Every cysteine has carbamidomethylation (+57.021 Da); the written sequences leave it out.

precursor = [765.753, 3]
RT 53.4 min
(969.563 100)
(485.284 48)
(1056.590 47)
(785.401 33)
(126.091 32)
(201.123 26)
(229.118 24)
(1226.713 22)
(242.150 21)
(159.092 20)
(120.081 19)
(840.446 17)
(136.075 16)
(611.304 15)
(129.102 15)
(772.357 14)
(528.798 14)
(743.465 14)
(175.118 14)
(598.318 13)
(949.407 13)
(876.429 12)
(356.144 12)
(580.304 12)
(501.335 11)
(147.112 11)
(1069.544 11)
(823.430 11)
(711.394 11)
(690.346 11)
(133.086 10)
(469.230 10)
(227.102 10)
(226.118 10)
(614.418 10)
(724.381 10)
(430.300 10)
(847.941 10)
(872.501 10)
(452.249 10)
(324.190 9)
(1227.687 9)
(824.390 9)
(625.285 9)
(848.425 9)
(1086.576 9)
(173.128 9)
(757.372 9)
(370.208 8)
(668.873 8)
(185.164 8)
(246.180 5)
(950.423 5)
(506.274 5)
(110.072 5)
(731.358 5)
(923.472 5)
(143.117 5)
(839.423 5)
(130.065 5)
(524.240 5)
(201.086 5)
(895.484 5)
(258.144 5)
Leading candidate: EVLQQLETQK[Acetyl]SPEELAALVK
Probability: 99%
Monoisotopic mass: 2294.2369 Da; Bonds covered: 14 of 19; Taxon: Homo sapiens; Neutral mass: 2294.237 Da; Order not fixed by the main ion series: E1-V2, L3-Q5, T8-Q9, A17-L18
Peak labels: 126.091 -> immonium K(ac)-NH3 | 129.102 -> y(1)-H2O | 143.117 -> immonium K(ac) | 147.112 -> y(1) | 201.123 -> a(2) | 227.102 -> PE internal | 229.118 -> b(2) | 242.150 -> LQ internal | 246.180 -> y(2) | 258.144 -> K[Acetyl]S internal | 324.190 -> b(3)-H2O | 356.144 -> PEE internal | 370.208 -> LQQ internal | 430.300 -> y(4) | 452.249 -> b(4)-H2O | 469.230 -> PEEL internal | 485.284 -> y(9)++ | 501.335 -> y(5) | 528.798 -> y(10)++ | 580.304 -> b(5)-H2O | 598.318 -> b(5) | 611.304 -> PEELAA internal | 614.418 -> y(6) | 668.873 -> y(12)-H2O++ | 711.394 -> b(6) | 743.465 -> y(7) | 823.430 -> b(7)-NH3 | 840.446 -> b(7) | 872.501 -> y(8) | 923.472 -> b(8)-H2O | 969.563 -> y(9) | 1056.590 -> y(10) | 1069.544 -> b(9) | 1226.713 -> y(11)

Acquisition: Organism of origin: Homo sapiens. Protease used: trypsin. Spectra were acquired by HCD fragmentation.